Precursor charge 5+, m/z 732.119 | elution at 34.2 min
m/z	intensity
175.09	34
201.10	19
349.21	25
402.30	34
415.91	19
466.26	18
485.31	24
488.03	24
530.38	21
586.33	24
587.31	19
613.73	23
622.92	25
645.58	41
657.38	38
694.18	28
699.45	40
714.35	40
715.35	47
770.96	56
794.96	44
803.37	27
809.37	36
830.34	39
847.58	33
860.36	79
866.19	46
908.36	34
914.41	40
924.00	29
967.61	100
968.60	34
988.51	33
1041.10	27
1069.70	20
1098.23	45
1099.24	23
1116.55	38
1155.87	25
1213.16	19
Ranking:
1. AERETQDSGSGNDDGGFSEEWEAQRDSHLGPHR 0.99
Elemental formula: C148H218N50O60
Share of listed intensity explained: 56%
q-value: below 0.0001
Residues whose order the peaks leave open: A1-E2, R3-Q6, G11-N12, W21-D26, S27-L29, G30-H32
Fragment assignments: 967.61 = y16++ | 770.96 = y20+++ | 715.35 = b6+ | 866.19 = y23+++ | 1098.23 = y19++ | 794.96 = y13++ | 645.58 = y16+++ | 914.41 = y25+++ | 830.34 = b7+ | 809.37 = y21+++ | 402.30 = y7++ | 175.09 = y1+ | 924.00 = y15++ | 1041.10 = y17++ | 803.37 = y7+ | 488.03 = b9++ | 1069.70 = y18++ | 201.10 = b2+ | 415.91 = b7++ | 1213.16 = y21++ | 466.26 = y4+

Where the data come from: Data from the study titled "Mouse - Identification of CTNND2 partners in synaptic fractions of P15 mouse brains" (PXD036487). Derived from Mus musculus. The protease here was trypsin. The fragmentation method was HCD, and the measurements were made on Orbitrap Fusion. Fragment tolerance: 0.5 m/z.